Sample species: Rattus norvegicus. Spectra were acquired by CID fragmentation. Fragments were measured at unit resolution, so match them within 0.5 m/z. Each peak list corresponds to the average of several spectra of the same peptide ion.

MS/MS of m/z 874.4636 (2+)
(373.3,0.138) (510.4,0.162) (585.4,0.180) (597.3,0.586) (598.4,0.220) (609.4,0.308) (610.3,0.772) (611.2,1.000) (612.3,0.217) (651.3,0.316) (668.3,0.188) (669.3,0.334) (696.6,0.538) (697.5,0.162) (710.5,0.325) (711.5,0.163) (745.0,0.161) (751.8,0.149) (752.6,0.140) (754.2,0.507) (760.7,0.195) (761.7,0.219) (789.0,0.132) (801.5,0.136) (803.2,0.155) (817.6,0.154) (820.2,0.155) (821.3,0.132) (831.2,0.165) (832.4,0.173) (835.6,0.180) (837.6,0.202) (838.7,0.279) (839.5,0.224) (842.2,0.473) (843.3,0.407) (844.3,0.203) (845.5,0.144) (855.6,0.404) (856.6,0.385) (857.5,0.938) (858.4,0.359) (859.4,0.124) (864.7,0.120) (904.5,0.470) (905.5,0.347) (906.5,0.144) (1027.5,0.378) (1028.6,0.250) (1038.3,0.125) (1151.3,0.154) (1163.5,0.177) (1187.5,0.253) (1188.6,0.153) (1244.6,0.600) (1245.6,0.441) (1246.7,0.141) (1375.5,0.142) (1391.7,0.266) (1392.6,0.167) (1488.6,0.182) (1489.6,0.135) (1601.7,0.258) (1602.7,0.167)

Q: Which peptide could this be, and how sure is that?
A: GGLEFGC[+57.0215]GLFISHLIK (near certain)

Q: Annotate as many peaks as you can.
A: {"y3": 373.3, "y4": 510.4, "y10-H2O²⁺": 585.4, "y5": 597.3, "y5+i": 598.4, "y12²⁺": 696.6, "y6": 710.5, "y6+i": 711.5, "b14²⁺": 745.0, "b15²⁺": 801.5, "y14²⁺": 817.6, "y7": 857.5, "y7+i": 858.4, "y9": 1027.5, "y9+i": 1028.6, "b10": 1038.3, "y10": 1187.5, "y10+i": 1188.6, "y11": 1244.6, "y11+i": 1245.6, "b13": 1375.5, "y12": 1391.7, "y12+i": 1392.6, "b14": 1488.6, "b14+i": 1489.6, "b15": 1601.7, "b15+i": 1602.7}

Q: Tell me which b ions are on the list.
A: b10, b13, b14 and b15.